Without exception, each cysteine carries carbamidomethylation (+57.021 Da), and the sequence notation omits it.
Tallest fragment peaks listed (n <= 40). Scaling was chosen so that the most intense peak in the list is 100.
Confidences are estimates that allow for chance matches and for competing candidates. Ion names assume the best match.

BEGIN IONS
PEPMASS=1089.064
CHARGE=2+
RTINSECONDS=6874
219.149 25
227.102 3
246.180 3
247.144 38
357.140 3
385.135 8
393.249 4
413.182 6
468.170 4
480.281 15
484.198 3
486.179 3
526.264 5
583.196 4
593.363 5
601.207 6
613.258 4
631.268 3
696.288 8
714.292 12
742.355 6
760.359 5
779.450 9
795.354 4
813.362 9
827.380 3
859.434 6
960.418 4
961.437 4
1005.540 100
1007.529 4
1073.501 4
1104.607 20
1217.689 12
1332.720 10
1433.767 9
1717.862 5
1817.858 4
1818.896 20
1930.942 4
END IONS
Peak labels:
246.180: y(2)
393.249: y(3)
480.281: y(4)
593.363: y(5)
779.450: y(6)
1005.540: y(8)
1104.607: y(9)
1217.689: y(10)
1332.720: y(11)
1433.767: y(12)
247.144: b(2)
960.418: b(9)
1073.501: b(10)
219.149: a(2)
227.102: int PE
385.135: int TD(-18.01)DA
413.182: int PEW
526.264: int PEWL
Sequence: VFITD(-18.01)DATDLVPEWLSFVK, weak / VFITDD(-18.01)ATDLVPEWLSFVK, weak / VFIT(-18.01)DDATDLVPEWLSFVK, very weak
The site of the modification is ambiguous.
Neutral mass: 2176.113 Da

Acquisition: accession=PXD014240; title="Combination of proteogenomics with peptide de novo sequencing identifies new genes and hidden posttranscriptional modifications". The sample originates from Sordaria macrospora. Cleaved with trypsin.